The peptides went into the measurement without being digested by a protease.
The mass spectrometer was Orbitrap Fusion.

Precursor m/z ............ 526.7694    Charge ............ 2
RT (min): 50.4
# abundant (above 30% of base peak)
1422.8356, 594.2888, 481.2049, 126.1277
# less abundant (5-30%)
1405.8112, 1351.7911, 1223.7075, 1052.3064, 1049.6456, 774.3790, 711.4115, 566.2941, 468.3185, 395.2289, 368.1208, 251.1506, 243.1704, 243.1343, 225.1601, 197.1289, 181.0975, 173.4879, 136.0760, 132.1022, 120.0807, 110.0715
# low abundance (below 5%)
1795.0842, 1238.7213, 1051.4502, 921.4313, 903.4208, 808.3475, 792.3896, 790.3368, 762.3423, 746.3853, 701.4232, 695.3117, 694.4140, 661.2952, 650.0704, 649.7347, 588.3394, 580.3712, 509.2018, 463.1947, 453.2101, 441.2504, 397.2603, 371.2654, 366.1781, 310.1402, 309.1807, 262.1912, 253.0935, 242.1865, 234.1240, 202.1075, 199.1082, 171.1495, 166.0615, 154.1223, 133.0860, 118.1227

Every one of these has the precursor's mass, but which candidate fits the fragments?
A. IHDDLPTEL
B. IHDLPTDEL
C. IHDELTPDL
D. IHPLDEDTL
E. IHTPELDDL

The answer is A.

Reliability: 99%
Fragment assignments:
imm(H): 110.07
y1: 132.10
y2-H2O: 243.13
b2: 251.15
b3: 366.18
int(HDD): 368.12
a4: 453.21
b4-H2O: 463.19
b4: 481.20
a5: 566.29
b5: 594.29
b7-H2O: 774.38
b7: 792.39
b8-H2O: 903.42
b8: 921.43